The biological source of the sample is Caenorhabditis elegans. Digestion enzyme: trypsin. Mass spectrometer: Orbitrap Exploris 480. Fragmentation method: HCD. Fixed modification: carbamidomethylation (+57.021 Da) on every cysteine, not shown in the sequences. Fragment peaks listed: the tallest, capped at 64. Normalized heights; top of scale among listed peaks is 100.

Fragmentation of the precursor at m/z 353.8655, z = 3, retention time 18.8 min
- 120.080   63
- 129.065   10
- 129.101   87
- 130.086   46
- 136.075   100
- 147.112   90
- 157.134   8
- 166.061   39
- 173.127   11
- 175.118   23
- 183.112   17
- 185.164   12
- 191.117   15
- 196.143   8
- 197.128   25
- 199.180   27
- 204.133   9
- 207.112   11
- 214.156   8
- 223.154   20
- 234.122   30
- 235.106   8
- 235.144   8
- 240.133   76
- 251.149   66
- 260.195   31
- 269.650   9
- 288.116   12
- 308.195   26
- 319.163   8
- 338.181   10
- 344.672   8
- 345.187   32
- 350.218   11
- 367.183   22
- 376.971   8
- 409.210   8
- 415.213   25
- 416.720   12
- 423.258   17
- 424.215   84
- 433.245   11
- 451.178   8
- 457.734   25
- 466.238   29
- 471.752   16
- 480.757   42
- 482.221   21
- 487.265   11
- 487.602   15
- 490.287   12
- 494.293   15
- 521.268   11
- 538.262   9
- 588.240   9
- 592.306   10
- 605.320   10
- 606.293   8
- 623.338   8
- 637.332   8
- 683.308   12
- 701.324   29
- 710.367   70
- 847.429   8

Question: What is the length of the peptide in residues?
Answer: Residue count: 9.

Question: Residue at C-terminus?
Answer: The residue is lysine (K).

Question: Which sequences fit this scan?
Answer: {"VLHSEAYLK": 0.99}

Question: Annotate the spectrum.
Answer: 147.112 is y1, 260.195 is y2, 423.258 is y3, 494.293 is y4, 623.338 is y5, 710.367 is y6, 847.429 is y7, 424.215 is y7++, 480.757 is y8++, 350.218 is b3, 637.332 is b6, 319.163 is b6++, 129.101 is y1-H2O, 130.086 is y1-NH3, 605.320 is y5-H2O, 415.213 is y7-H2O++, 471.752 is y8-H2O++, 185.164 is a2, 288.116 is internal SEA, 338.181 is internal LHS, 451.178 is internal SEAY, 136.075 is imm(Y)